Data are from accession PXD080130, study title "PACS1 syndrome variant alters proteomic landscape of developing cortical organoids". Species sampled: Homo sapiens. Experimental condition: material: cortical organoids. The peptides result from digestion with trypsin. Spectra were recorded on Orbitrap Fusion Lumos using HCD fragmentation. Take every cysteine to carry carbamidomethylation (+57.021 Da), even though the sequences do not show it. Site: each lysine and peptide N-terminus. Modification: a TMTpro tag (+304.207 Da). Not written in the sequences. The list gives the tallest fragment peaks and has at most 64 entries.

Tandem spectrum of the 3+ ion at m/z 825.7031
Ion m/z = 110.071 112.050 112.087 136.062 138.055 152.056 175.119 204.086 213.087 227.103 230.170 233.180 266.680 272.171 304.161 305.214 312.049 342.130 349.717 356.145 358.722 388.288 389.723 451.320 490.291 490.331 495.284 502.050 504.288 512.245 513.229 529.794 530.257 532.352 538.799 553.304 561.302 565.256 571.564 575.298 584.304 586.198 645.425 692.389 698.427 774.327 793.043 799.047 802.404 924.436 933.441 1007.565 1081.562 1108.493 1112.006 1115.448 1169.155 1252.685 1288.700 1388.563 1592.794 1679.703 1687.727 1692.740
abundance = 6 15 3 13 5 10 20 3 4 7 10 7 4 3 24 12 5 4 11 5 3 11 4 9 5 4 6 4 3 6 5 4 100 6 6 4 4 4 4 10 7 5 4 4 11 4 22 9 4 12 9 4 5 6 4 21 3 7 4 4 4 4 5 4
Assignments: y1 (175.119), y2 (304.161), y4 (530.257), y6 (774.327), y9 (1115.448), y11 (1388.563), y14 (1679.703), b2 (532.352), b2 2+ (266.680), y4-H2O (512.245), y4-NH3 (513.229), b4-H3PO4 (698.427), b4-H3PO4 2+ (349.717), b7-H3PO4 2+ (495.284), b8-H3PO4 2+ (575.298), b12-H3PO4 2+ (802.404), b14-H3PO4 2+ (924.436), prec-H3PO4 3+ (793.043), int. DP (213.087), int. PE (227.103), int. PED (342.130), int. PEE (356.145), int. PGHCL (565.256), int. PEDED (586.198), imm. H (110.071), imm. R-NH3 (112.087), cleaved tag (305.214)
Likeliest peptide: ARPS[Phospho]PGHCLPEDEDPEER, confident
Chemical formula: C93[13C]7H157N28[15N]2O39PS | Monoisotopic mass: 2474.0858 Da | Precursor mass error: +0.7 ppm | Protein match: RNA polymerase II-associated protein 1 (RPAP1, Q9BWH6) | Species: Homo sapiens